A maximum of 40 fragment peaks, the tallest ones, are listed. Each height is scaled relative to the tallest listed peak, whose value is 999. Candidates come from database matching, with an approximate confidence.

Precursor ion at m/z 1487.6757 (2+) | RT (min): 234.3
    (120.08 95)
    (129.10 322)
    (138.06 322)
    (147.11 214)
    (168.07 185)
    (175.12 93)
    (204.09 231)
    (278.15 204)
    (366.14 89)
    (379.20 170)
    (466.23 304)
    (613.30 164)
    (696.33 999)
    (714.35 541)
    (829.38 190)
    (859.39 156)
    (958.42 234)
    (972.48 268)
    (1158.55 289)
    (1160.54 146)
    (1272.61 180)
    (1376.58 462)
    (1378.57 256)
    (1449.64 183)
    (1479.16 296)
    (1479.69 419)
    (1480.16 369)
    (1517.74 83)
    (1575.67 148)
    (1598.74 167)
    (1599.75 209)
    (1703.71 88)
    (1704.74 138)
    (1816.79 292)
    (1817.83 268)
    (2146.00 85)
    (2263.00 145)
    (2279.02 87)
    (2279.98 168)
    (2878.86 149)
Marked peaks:
| m/z | ion |
|---|---|
| 147.11 | y1 |
| 278.15 | y2 |
| 379.20 | y3 |
| 466.23 | y4 |
| 613.30 | y5 |
| 714.35 | y6 |
| 829.38 | y7 |
| 958.42 | y8 |
| 1158.55 | y10 |
| 2279.02 | y19 |
| 696.33 | b6 |
| 859.39 | b7 |
| 972.48 | b8 |
| 1376.58 | b11 |
| 1575.67 | b13 |
| 2146.00 | b18 |
| 129.10 | y1-H2O |
| 1479.16 | prec-NH3 2+ |
| 120.08 | immonium F |
Assignment: (pyro)-QRELADYLC(cam)EDAQQLSLEDTFSTMK (very high)
Modifications: cyclisation to pyroglutamate on the N-terminus and carbamidomethylation on C9
Chemical formula: C126H196N32O47S2
Mass error: -0.1 ppm
Source protein: Inverted formin-2 (INF2, Q27J81)
Position in protein: 890-914
Taxon: Homo sapiens

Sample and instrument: Sampled organism(s): Homo sapiens. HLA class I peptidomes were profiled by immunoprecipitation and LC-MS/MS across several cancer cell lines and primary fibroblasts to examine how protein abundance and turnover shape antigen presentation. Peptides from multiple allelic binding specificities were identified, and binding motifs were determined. Sample details: material: cells; extract: HLA class I bound peptides (immunoprecipitation); fraction: SCX fraction 2. Which fragmentation method? HCD.